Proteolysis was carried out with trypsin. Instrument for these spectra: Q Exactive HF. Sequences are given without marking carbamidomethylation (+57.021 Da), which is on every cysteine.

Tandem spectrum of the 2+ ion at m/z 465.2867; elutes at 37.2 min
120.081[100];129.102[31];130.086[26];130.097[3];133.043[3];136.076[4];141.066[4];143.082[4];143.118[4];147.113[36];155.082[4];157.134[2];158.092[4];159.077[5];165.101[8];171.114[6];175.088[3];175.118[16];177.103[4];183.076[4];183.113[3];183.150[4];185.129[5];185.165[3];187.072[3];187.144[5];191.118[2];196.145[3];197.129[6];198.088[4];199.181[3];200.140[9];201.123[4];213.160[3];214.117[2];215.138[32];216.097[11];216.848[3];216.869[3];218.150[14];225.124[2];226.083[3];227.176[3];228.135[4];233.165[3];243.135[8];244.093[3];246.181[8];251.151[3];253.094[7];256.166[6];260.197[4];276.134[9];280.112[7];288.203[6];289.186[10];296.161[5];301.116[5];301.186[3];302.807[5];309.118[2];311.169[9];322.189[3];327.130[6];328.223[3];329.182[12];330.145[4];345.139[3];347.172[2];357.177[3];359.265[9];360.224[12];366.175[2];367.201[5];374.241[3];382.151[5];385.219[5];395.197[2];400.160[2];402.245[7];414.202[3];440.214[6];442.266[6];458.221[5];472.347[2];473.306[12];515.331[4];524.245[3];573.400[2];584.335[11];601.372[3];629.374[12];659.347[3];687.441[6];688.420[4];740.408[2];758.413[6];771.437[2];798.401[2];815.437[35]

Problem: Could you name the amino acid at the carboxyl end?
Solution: K (lysine).

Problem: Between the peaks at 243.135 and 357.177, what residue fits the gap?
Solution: Taking the difference yields 114.042, in agreement with asparagine (N), residue mass 114.043.

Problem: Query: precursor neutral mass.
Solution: Result 928.559 Da; calc: (m/z − 1.00728) × 2.

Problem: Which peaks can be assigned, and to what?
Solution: y1 +K 147.113, y2 +V 246.181, y3 +L 359.265, y4 +I 472.347, y5 +T 573.400, y6 +N 687.441, b2 +LE 243.135, b3 +N 357.177, b4 +T 458.221, y1-H2O 129.102, y1-NH3 130.086, b2-H2O 225.124, b4-H2O 440.214, a2 215.138, a3 329.182, ENT-H2O internal 327.130, TIL internal 328.223, ENT internal 345.139, NTIL internal 442.266

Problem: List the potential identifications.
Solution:
1) LENTILVK [0.99]
Another precursor seems to contribute: IGENINIR, charge 2, m/z 464.76; its peaks: b2 171.114, y1 175.118, y2 288.203, y3 402.245, y4 515.331, y5 629.374, y6 758.413, y7 815.437